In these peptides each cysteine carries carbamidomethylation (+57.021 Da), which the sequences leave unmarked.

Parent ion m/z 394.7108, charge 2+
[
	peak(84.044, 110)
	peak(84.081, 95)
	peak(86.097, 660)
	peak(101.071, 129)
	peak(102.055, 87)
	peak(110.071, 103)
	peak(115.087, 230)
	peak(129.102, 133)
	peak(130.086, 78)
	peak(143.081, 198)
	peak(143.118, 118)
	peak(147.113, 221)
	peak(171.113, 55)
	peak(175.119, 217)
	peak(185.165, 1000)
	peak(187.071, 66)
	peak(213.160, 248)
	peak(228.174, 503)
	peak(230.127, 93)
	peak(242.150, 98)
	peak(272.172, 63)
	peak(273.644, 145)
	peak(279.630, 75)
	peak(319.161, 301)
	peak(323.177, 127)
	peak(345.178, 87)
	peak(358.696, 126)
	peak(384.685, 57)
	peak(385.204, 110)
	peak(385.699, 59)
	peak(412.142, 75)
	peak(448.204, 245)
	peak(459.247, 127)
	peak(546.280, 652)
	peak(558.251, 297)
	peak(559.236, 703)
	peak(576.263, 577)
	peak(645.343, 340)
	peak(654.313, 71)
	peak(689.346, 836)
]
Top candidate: VLQEGDK (prob. 99%)
Calculated mass: 787.4076 Da
Error: -0.7 ppm
Share of listed intensity explained: 64%
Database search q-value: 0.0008
Observed mass: 787.407 Da
Peak identities: a2 (185.165), y6 (689.346), y5-NH3 (559.236), imm L/I (86.097), y5 (576.263), y3 (319.161), y5-H2O (558.251), b2 (213.160), y4 (448.204), y1 (147.113), y1-H2O (129.102), imm Q (101.071), imm E-H2O (84.044), internal LQ (242.150), imm K-NH3 (84.081), y6^2+ (345.178), imm E (102.055), y1-NH3 (130.086), y5-H2O^2+ (279.630), internal EG (187.071)

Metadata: Sampled organism(s): Equus caballus. Recorded for this sample: material: spermatozoa (semen pellet). Digestion was done with trypsin. Tandem mass spectra were obtained on Q Exactive HF by means of HCD fragmentation.